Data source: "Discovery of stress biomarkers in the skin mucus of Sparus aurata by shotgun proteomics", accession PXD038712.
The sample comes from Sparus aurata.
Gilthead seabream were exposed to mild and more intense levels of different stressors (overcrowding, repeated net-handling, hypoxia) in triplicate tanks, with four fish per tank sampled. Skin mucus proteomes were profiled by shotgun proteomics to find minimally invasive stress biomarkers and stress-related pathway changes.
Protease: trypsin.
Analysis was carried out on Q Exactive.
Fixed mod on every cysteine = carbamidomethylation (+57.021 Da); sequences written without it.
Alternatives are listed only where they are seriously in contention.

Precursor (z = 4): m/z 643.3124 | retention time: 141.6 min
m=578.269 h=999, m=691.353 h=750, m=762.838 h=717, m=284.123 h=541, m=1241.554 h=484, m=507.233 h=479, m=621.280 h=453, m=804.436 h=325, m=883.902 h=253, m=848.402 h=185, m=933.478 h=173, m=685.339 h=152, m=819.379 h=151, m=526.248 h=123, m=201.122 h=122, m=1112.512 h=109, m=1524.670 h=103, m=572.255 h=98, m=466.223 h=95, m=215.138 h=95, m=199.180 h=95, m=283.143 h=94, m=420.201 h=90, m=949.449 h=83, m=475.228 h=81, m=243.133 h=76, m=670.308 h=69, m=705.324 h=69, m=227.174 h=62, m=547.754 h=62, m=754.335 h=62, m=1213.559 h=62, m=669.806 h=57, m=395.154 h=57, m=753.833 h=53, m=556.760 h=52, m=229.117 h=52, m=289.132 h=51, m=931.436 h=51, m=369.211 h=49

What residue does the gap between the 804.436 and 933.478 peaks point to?
Gap: 129.042 | Match: glutamate (E) | Residue mass: 129.043

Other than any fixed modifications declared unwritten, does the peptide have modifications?
No, there is none to report.

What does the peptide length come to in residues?
It has 21 residues.

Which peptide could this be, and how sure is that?
YRDHLYTYEPADIEILASNMR 99%

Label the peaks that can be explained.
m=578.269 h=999 [y5], m=691.353 h=750 [y6], m=762.838 h=717 [b12^2], m=284.123 h=541 [int PAD], m=1241.554 h=484 [b9], m=507.233 h=479 [y4], m=621.280 h=453 [b9^2], m=804.436 h=325 [y7], m=883.902 h=253 [b14^2], m=848.402 h=185 [b6], m=933.478 h=173 [y8], m=685.339 h=152 [b5], m=819.379 h=151 [b13^2], m=526.248 h=123 [int PADIE], m=201.122 h=122 [n/a], m=1112.512 h=109 [b8], m=1524.670 h=103 [b12], m=572.255 h=98 [b4], m=466.223 h=95 [b7-H2O^2], m=215.138 h=95 [int IE-CO], m=199.180 h=95 [int IL-CO], m=283.143 h=94 [n/a], m=420.201 h=90 [y3], m=949.449 h=83 [b7], m=475.228 h=81 [b7^2], m=243.133 h=76 [int IE], m=670.308 h=69 [b10^2 M+1], m=705.324 h=69 [b11^2], m=227.174 h=62 [int IL], m=547.754 h=62 [b8-H2O^2], m=754.335 h=62 [b12-H2O^2 M+1], m=1213.559 h=62 [a9], m=669.806 h=57 [b10^2], m=395.154 h=57 [n/a], m=753.833 h=53 [b12-H2O^2], m=556.760 h=52 [b8^2], m=229.117 h=52 [b5^3], m=289.132 h=51 [y2-NH3], m=931.436 h=51 [b7-H2O], m=369.211 h=49 [n/a]

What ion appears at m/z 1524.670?
m/z 1524.670, ion b12, the first 12 residues (YRDHLYTYEPAD), charge 1+.

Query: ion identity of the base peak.
m/z 578.269 is due to y5, that is, the last 5 residues (ASNMR), charge 1+.

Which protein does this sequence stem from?
Anterior gradient 1 (agr1, A0A671VTW1), residues 135 to 155.